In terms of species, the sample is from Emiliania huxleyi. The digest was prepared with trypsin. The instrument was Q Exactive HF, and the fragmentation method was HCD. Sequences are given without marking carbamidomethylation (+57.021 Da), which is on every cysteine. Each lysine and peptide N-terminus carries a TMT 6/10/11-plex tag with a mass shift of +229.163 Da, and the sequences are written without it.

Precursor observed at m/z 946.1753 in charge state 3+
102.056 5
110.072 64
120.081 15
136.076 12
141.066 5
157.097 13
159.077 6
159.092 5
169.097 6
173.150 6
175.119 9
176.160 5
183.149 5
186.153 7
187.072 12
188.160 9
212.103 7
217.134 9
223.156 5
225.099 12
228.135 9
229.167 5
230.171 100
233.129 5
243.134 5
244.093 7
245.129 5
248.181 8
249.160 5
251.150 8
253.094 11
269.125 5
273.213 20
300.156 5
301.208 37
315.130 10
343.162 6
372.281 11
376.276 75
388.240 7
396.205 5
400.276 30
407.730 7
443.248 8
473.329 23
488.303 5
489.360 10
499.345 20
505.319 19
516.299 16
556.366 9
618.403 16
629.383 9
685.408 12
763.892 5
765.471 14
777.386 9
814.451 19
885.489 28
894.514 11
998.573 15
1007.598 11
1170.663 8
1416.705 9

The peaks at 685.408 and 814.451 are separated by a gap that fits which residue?
A residue mass of 129.043, that of glutamate (E), matches the observed gap of 129.043.

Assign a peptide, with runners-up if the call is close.
AVVGEEALSSEDHLYLEFLEK
Chance of being right: 0.99

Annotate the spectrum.
imm. E at 102.056; imm. H at 110.072; imm. F at 120.081; imm. Y at 136.076; internal VG at 157.097; internal GE-CO at 159.077; internal GE at 187.072; internal HL-CO at 223.156; internal DH-CO at 225.099; cleaved tag at 230.171; internal LE at 243.134; internal HL at 251.150; internal DH at 253.094; a1 at 273.213; b1 at 301.208; a2 at 372.281; y1 at 376.276; b2 at 400.276; b3 at 499.345; y2 at 505.319; b4 at 556.366; y3 at 618.403; b5 at 685.408; y4 at 765.471; b13²⁺ at 777.386; b6 at 814.451; b7 at 885.489; y5 at 894.514; b8 at 998.573; y6 at 1007.598; y7 at 1170.663; b12 at 1416.705

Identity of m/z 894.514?
Peak m/z 894.514 -> y5: the last 5 residues (EFLEK), charge 1+.

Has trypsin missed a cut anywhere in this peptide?
None present.